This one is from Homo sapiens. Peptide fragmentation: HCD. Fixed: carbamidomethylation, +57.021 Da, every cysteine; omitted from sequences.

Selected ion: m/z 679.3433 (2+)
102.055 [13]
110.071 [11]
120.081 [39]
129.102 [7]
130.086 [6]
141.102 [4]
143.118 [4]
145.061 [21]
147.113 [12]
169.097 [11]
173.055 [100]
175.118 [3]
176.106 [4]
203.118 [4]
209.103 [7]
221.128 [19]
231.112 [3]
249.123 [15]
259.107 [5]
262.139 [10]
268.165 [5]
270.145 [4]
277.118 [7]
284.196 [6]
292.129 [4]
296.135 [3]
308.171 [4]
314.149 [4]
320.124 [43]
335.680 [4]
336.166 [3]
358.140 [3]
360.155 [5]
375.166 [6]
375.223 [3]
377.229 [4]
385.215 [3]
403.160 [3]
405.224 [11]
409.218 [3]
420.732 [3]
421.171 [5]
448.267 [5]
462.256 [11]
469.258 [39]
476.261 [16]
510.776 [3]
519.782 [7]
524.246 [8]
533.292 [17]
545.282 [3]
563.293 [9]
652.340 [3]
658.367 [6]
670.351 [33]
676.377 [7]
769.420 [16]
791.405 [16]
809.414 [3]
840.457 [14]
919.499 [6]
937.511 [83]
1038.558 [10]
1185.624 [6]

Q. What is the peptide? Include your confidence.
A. [Carbamyl]-EFTPAVHASLDK (confident, 99%)

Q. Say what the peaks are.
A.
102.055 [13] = Imm-E
110.071 [11] = Imm-H
120.081 [39] = Imm-F
129.102 [7] = y1-18
130.086 [6] = y1-17
141.102 [4] = int(PA-28)
143.118 [4] = unassigned
145.061 [21] = a1
147.113 [12] = y1
169.097 [11] = int(PA)
173.055 [100] = b1
175.118 [3] = unassigned
176.106 [4] = unassigned
203.118 [4] = unassigned
209.103 [7] = int(HA)
221.128 [19] = int(FT-28)
231.112 [3] = int(FT-18)
249.123 [15] = int(FT)
259.107 [5] = unassigned
262.139 [10] = y2
268.165 [5] = int(PAV)
270.145 [4] = int(TPA)
277.118 [7] = unassigned
284.196 [6] = unassigned
292.129 [4] = a2
296.135 [3] = int(HAS)
308.171 [4] = int(AVH)
314.149 [4] = unassigned
320.124 [43] = b2
335.680 [4] = y6^2
336.166 [3] = unassigned
358.140 [3] = unassigned
360.155 [5] = unassigned
375.166 [6] = unassigned
375.223 [3] = y3
377.229 [4] = unassigned
385.215 [3] = y7^2
403.160 [3] = b3-18
405.224 [11] = int(PAVH)
409.218 [3] = int(HASL)
420.732 [3] = y8^2
421.171 [5] = b3
448.267 [5] = unassigned
462.256 [11] = y4
469.258 [39] = y9^2
476.261 [16] = int(PAVHA)
510.776 [3] = y10-18^2
519.782 [7] = y10^2
524.246 [8] = unassigned
533.292 [17] = y5
545.282 [3] = unassigned
563.293 [9] = int(PAVHAS)
652.340 [3] = y6-18
658.367 [6] = unassigned
670.351 [33] = y6
676.377 [7] = unassigned
769.420 [16] = y7
791.405 [16] = unassigned
809.414 [3] = unassigned
840.457 [14] = y8
919.499 [6] = y9-18
937.511 [83] = y9
1038.558 [10] = y10
1185.624 [6] = y11

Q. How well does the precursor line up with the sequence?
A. Computed m/z 679.3410, giving +3.4 ppm error.

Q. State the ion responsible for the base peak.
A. m/z 173.055 is labelled b1, which refers to the first residue (E), charge 1+.

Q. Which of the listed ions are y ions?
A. y1, y2, y3, y4, y5, y6, y7, y8, y9, y10 and y11.

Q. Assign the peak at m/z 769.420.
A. You are looking at y7 at m/z 769.420, which corresponds to the last 7 residues (VHASLDK), charge 1+.